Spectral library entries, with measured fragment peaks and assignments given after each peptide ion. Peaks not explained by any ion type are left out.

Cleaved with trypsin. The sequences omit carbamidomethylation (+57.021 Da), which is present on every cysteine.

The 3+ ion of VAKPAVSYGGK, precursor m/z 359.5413
(84.081,54) (imm K-NH3)
(129.102,100) (y1-H2O)
(130.087,10) (y1-NH3)
(136.076,12) (imm Y)
(143.118,29) (a2)
(147.113,24) (y1)
(171.113,16) (b2)
(186.123,7) (y2-H2O)
(187.107,7) (y2-NH3)
(204.134,14) (y2)
(261.154,24) (y3)
(389.707,18) (y8^2)
(424.215,11) (y4)
(439.302,8) (a5)
(453.757,5) (y9^2)
(467.297,7) (b5)
(511.248,21) (y5)
(610.321,5) (y6)
(778.407,23) (y8)
How sure: 99%

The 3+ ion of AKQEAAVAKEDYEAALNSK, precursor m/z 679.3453
(147.113,38) (y1)
(200.139,94) (b2)
(234.145,39) (y2)
(328.198,31) (b3)
(329.146,26) (int(QEA))
(348.188,29) (y3)
(532.311,17) (y5)
(603.347,42) (y6)
(669.829,33) (y12^2)
(673.677,15) (p-NH3^3)
(732.391,32) (y7)
(746.372,40) (y14-NH3^2)
(752.872,17) (b14^2)
(754.884,41) (y14^2)
(790.403,44) (y15^2)
(854.927,43) (y16^2)
(895.447,34) (y8)
(901.941,17) (b17^2)
(909.947,45) (y17-H2O^2)
(910.439,100) (y17-NH3^2)
(918.950,86) (y17^2)
(1010.492,38) (y9)
(1139.536,48) (y10)
(1267.618,13) (y11)
(1338.652,29) (y12)
How sure: 99%